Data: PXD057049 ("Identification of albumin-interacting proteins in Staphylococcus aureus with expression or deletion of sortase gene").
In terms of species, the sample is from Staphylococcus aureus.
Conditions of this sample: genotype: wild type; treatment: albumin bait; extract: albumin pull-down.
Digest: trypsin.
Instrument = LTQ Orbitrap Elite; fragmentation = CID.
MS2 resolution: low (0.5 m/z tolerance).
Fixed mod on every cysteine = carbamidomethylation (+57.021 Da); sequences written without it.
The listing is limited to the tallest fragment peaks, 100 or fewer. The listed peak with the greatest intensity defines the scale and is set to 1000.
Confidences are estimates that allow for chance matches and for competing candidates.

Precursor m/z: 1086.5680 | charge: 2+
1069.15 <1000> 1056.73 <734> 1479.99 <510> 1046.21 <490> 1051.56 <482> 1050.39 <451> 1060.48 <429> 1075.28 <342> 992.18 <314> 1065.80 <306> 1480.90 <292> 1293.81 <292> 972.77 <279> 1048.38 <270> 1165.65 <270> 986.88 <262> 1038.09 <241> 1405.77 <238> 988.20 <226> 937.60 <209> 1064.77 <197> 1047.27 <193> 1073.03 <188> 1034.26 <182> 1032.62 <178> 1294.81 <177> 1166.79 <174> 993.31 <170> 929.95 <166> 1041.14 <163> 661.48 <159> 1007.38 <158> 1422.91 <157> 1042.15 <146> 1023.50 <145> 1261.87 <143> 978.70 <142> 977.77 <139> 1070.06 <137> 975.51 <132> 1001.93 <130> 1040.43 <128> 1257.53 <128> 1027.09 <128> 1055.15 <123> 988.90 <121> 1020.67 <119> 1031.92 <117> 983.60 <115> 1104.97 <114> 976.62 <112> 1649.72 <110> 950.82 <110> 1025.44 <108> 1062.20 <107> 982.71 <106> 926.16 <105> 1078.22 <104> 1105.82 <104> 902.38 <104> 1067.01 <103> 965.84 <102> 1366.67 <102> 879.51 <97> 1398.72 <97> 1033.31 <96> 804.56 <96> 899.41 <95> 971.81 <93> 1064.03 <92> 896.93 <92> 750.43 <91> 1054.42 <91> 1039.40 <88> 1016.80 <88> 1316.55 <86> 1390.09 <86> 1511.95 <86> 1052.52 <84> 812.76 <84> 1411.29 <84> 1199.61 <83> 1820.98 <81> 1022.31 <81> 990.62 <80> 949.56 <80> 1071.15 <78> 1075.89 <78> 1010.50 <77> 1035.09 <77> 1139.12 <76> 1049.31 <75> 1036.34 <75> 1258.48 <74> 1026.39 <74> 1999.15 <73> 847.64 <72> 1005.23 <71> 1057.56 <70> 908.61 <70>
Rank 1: TVNYSKGEKDIYISASQIR
ID confidence: 99%
Alternatives: none found
Elemental formula: C95H154N26O32 | Backbone bonds with an ion: 9 of 18
What each peak is: y6 661.48, b7 750.43, y14++ 804.56, b8 879.51, y8 937.60, b9-NH3 or b18-H2O++ 990.62, y9-H2O 1032.62, y18++ 1036.34, y10 1165.65, y10 isotope 1166.79, y11 1293.81, y11 isotope 1294.81, b12 1398.72, y12-NH3 1405.77, y12 1422.91, y13 1479.99, y13 isotope 1480.90, b13 1511.95